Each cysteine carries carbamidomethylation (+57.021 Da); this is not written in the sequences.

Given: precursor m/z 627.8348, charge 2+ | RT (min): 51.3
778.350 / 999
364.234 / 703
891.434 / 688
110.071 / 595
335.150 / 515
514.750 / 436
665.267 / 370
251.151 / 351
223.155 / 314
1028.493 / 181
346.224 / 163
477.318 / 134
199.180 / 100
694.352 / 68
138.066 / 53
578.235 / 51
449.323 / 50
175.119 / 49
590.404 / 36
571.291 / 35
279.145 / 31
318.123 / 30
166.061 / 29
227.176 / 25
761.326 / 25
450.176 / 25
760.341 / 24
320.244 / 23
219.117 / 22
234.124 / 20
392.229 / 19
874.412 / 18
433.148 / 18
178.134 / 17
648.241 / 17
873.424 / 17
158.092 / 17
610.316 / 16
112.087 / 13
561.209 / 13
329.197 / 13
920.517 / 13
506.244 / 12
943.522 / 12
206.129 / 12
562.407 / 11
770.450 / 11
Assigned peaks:
ion	m/z
H immonium	110.07
R-NH3 immonium	112.09
y1-NH3+	158.09
y1+	175.12
a2+	199.18
internal LH-CO	223.16
b2+	227.18
internal LH	251.15
y2-NH3+	318.12
y2+	335.15
b3-H2O+	346.22
b3+	364.23
y3-NH3+	433.15
a4+	449.32
y3+	450.18
b4+	477.32
y8++	514.75
y4-NH3+	561.21
a5+	562.41
y9++	571.29
y4+	578.24
b5+	590.40
y5-NH3+	648.24
y5+	665.27
y6-H2O+	760.34
y6-NH3+	761.33
y6+	778.35
y7-H2O+	873.42
y7-NH3+	874.41
y7+	891.43
b8+	920.52
y8+	1028.49
ID: LLHILSQDCR (99%)
Modifications: only the fixed ones | Molecular formula: C53H91N17O16S | Precursor mass error: +0.0 ppm | Explained intensity: 94% | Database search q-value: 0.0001 | Protein match: AsnC family transcriptional regulator (GQ588_09330, A0A857DJD6) | Species: Dehalobacter restrictus | Observed mass: 1253.655 Da | Residues whose order the peaks leave open: none

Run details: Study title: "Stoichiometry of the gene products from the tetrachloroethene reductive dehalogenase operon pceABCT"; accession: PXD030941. Sample source (organism): Dehalobacter restrictus. The protease here was trypsin. Note that the data were acquired on Orbitrap Exploris 480 with HCD fragmentation.